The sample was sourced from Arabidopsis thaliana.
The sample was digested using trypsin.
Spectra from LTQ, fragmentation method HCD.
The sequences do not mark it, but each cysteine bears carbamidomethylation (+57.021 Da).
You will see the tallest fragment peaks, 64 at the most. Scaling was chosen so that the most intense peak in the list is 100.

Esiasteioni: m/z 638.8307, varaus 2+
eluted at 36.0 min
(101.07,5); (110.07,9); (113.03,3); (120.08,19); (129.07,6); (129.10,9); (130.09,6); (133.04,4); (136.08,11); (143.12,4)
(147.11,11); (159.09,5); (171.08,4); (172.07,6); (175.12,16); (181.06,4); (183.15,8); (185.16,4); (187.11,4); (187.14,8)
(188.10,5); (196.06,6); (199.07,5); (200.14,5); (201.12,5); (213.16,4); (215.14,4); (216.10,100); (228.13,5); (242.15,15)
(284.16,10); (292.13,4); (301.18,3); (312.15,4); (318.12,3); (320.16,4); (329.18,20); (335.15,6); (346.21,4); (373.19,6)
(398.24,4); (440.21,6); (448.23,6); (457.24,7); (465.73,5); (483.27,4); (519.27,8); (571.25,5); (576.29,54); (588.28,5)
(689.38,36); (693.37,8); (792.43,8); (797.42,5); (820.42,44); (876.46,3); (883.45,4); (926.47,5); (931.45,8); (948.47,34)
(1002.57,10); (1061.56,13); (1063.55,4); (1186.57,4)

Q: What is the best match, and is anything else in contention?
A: TNIQMIGALCR
Probability correct: 99%

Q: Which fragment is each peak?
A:
175.12,y1+
335.15,y2+
448.23,y3+
519.27,y4+
576.29,y5+
689.38,y6+
820.42,y7+
948.47,y8+
1061.56,y9+
216.10,b2+
329.18,b3+
457.24,b4+
588.28,b5+
318.12,y2-NH3+
931.45,y8-NH3+
199.07,b2-NH3+
312.15,b3-NH3+
440.21,b4-NH3+
571.25,b5-NH3+
188.10,a2+
301.18,a3+
129.07,internal GA
200.14,internal NI-CO
228.13,internal NI
242.15,internal IQ
373.19,internal IQM
101.07,imm Q
133.04,imm C(cam)

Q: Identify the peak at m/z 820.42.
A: The signal at m/z 820.42 corresponds to y7+, namely the last 7 residues (MIGALCR), charge 1+.

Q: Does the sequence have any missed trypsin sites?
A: Zero missed sites.

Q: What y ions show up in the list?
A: y1, y2, y3, y4, y5, y6, y7, y8 and y9.